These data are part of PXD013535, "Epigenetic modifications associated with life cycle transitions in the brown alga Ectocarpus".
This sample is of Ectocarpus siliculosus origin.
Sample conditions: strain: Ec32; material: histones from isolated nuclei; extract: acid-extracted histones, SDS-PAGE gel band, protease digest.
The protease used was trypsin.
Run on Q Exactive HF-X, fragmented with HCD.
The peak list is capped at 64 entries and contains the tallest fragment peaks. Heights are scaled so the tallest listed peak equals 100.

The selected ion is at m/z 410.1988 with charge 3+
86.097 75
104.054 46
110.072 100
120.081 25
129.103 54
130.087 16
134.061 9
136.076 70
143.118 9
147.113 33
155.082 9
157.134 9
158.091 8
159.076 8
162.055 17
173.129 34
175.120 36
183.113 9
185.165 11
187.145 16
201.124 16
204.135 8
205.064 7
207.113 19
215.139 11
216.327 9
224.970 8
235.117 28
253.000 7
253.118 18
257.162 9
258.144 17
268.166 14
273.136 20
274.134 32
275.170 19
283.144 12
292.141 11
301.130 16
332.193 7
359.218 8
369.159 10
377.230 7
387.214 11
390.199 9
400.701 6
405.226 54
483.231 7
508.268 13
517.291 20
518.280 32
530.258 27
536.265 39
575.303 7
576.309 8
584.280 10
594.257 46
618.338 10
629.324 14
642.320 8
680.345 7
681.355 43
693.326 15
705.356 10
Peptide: HPGIMVGM(+15.99)DQK
Chance of being right: 0.99
Modifications: oxidation on M8 | Precursor error: +0.5 ppm | Intensity explained: 54% | Backbone bonds with an ion: 8 of 10 | Protein match: Actin (ACT1, D7FQK6) | Residues: 41-51 | Organism: Ectocarpus siliculosus
Peak identities: {"imm. H": 110.072, "imm. L/I": 86.097, "y1-H2O": 129.103, "b4": 405.226, "y5": 594.257, "imm. M": 104.054, "b5": 536.265, "y1": 147.113, "b3-H2O": 274.134, "b2": 235.117, "y5-CH4SO": 530.258, "y2": 275.170, "y2-NH3": 258.144, "y1-NH3": 130.087, "y6": 693.326, "int. PGI": 268.166, "y6-CH4SO": 629.324, "a5": 508.268, "b3": 292.141, "b4-H2O": 387.214, "y2-H2O": 257.162, "y3": 390.199, "int. PG": 155.082, "int. GM(+15.99)": 205.064, "a4": 377.230}